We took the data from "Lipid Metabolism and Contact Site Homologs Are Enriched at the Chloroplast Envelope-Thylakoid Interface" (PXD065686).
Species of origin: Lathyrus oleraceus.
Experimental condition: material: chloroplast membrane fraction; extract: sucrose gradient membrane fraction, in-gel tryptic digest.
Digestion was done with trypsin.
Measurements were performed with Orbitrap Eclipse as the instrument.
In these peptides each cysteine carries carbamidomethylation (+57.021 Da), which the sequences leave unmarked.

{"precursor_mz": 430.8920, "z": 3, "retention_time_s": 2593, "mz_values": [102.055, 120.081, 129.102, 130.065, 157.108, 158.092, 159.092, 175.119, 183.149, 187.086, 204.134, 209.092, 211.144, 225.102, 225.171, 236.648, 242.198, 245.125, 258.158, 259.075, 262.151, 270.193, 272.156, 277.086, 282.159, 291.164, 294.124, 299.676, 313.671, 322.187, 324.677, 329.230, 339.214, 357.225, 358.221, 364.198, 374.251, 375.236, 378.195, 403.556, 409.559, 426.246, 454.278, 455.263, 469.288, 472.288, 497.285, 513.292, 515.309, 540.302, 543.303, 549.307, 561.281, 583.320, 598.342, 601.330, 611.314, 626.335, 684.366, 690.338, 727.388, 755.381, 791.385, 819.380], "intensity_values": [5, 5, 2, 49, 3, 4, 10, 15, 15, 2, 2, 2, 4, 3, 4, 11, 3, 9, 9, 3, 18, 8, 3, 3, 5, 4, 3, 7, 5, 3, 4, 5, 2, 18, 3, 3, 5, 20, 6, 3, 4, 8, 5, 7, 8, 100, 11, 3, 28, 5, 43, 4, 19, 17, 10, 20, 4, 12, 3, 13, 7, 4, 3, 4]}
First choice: RLSWM(ox)EPISR
P(correct): 0.99
Close rivals: -
Modified residues: oxidation on M5
Formula: C56H91N17O16S
Precursor error: -0.7 ppm
Share of listed intensity explained: 65%
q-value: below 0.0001
Protein: Probable sodium/metabolite cotransporter BASS4, chloroplastic (KIW84_062931, A0A9D4W844)
Protein positions: 74-83
Protein's organism: Pisum sativum
Observed mass: 1289.654 Da
Stretches of unproven order: R1-L2
Peak labels:
  175.119 y1
  262.151 y2
  375.236 y3
  472.288 y4
  236.648 y4(2+)
  601.330 y5
  270.193 b2
  357.225 b3
  543.303 b4
  272.156 b4(2+)
  690.338 b5
  819.380 b6
  157.108 y1-H2O
  158.092 y1-NH3
  245.125 y2-NH3
  454.278 y4-H2O
  455.263 y4-NH3
  583.320 y5-H2O
  684.366 y6-CH4SO
  339.214 b3-H2O
  755.381 b6-CH4SO
  242.198 a2
  329.230 a3
  515.309 a4
  791.385 a6
  409.559 precursor-CH4SO(3+)
  183.149 internal PI-CO
  211.144 internal PI
  259.075 internal M(ox)E-H2O
  277.086 internal M(ox)E
  102.055 imm E
  159.092 imm W